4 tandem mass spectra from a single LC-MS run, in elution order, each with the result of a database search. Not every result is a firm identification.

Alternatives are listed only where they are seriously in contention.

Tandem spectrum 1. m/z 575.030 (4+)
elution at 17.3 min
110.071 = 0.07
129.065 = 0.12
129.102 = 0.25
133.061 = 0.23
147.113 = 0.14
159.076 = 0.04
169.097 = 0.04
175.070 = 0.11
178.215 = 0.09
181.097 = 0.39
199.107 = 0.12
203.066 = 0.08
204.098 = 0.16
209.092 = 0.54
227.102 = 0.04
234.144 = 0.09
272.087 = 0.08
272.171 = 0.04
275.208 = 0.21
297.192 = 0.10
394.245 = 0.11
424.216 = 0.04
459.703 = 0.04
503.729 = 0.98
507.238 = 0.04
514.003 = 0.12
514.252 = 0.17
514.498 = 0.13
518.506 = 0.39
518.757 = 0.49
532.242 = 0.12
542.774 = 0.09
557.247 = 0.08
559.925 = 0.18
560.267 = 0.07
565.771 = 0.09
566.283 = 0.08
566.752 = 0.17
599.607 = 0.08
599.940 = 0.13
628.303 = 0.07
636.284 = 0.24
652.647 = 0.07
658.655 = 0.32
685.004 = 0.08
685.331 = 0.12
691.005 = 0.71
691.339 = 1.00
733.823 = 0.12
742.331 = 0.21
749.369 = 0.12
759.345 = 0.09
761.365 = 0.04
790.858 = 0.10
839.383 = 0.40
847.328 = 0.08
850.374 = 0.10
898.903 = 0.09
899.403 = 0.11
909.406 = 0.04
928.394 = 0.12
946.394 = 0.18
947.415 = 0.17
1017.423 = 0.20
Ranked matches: no confident match

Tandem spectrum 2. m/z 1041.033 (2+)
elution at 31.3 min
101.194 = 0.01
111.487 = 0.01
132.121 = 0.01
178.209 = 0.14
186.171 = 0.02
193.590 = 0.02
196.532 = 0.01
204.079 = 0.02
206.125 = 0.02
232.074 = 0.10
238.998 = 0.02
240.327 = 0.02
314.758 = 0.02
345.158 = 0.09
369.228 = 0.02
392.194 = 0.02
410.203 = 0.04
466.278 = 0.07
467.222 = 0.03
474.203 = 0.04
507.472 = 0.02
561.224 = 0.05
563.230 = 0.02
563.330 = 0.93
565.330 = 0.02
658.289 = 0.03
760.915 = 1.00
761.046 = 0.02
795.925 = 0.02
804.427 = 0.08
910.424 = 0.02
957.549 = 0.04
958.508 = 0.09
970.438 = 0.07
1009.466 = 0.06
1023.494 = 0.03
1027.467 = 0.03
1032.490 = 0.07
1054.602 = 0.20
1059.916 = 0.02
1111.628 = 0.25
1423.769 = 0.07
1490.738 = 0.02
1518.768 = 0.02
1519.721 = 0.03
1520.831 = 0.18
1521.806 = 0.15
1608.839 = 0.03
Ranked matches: unidentified

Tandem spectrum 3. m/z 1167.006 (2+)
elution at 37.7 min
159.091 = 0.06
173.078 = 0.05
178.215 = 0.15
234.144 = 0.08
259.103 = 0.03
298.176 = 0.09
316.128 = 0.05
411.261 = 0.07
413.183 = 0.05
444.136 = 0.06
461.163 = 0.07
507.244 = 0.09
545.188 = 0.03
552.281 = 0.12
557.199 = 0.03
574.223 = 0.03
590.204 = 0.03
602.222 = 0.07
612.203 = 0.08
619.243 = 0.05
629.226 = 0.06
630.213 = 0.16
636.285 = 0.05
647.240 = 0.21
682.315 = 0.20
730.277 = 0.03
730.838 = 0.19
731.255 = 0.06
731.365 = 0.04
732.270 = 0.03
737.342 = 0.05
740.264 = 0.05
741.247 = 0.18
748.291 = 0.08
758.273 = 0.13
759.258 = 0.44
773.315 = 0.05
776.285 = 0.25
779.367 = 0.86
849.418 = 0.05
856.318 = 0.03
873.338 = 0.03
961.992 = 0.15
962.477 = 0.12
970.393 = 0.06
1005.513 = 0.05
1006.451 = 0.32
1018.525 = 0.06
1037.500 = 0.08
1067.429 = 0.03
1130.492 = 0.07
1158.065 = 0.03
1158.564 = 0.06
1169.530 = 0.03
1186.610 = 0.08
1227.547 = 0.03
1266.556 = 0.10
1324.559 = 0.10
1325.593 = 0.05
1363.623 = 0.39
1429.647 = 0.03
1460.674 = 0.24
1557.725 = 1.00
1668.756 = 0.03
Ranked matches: no reliable match

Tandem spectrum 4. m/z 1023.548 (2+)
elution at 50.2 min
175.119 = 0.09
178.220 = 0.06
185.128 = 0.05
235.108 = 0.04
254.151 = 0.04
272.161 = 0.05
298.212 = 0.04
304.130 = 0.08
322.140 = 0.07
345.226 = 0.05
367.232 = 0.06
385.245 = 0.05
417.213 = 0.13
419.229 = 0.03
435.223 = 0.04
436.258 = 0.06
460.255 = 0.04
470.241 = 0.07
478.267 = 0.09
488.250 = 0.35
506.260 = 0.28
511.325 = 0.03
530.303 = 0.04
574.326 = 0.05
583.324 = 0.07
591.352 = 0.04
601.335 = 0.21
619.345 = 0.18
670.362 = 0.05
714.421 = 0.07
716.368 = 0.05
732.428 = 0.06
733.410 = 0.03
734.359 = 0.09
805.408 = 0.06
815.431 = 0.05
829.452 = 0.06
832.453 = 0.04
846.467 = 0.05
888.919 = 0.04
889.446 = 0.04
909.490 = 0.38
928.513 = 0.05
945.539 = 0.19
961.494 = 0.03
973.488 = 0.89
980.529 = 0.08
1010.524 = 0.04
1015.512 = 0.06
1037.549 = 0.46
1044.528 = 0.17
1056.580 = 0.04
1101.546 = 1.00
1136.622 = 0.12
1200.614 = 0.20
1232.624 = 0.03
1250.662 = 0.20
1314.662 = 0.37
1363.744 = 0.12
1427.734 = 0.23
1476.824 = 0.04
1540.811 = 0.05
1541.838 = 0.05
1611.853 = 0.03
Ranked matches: unknown

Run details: Synthetic tryptic peptide pools, 1 h LC gradient, Orbitrap Fusion Lumos, DDA with HCD, ion trap CID, ETD fragmentation methods. Frag. method: HCD. No biological sample was used; the peptides were synthesised.